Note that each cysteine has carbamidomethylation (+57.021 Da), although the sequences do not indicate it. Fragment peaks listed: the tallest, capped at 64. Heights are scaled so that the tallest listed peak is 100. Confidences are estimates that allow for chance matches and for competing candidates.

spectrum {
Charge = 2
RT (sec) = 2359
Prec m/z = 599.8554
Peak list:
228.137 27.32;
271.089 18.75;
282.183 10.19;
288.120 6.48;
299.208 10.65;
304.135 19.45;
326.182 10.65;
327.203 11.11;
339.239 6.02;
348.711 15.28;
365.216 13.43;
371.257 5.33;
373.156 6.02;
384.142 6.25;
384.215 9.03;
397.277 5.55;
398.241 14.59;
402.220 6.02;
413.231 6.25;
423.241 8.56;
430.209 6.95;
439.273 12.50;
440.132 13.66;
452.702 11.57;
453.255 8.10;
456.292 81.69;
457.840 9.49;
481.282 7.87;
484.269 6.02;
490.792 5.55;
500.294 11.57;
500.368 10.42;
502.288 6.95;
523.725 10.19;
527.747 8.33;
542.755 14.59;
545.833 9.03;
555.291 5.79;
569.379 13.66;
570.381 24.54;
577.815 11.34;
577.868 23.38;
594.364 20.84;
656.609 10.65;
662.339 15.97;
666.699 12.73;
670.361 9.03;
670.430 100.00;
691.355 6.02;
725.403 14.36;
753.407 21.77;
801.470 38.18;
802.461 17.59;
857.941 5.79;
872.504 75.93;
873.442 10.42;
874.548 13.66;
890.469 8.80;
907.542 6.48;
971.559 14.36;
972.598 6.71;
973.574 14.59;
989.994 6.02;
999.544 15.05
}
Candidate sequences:
* GGIVAMTLPIAR, secure, 99%
Chemical formula: C53H95N15O14S; Calculated mass: 1197.6904 Da; Share of listed intensity explained: 46%; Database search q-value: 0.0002; Neutral mass: 1197.696 Da
Annotated peaks:
670.430: y6
456.292: y4
872.504: y8
801.470: y7
228.137: b3
304.135: AMT internal
398.241: b5
725.403: b8-H2O
971.559: y9
569.379: y5
439.273: y4-NH3
327.203: b4
299.208: a4
282.183: PIA internal

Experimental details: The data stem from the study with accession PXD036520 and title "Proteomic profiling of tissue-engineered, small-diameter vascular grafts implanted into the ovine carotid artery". The sample is from Ovis aries. The enzyme used for digestion was trypsin. Spectra were acquired on timsTOF Pro.